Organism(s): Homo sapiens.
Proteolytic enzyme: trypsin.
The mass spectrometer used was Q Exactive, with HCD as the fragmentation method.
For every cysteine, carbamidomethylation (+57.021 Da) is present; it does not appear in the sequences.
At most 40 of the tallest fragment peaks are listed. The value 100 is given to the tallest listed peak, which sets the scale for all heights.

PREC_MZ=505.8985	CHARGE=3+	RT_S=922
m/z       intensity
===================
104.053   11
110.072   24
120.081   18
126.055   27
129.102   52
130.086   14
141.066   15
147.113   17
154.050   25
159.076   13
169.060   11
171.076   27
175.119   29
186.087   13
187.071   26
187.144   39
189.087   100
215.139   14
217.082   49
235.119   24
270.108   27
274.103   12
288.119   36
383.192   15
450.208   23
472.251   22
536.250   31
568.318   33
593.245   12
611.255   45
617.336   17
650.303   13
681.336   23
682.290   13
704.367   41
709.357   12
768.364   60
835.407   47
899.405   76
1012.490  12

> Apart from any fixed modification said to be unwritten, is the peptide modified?
Yes. Modification(s): oxidation on M11.

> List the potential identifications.
SEGETIMSSSM[+15.9949]GKR
Conf.: 99%

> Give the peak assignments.
175.12 y1, 681.34 y6, 768.36 y7, 899.41 y8, 450.21 y8 2+, 1012.49 y9, 650.30 y12 2+, 217.08 b2, 274.10 b3, 617.34 y6-CH4SO, 704.37 y7-CH4SO, 835.41 y8-CH4SO, 189.09 a2, 270.11 int. GET-H2O, 288.12 int. GET, 104.05 M immonium

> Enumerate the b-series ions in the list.
b2 and b3.

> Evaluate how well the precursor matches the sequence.
The computed m/z is 505.8974; the error is therefore +2.1 ppm.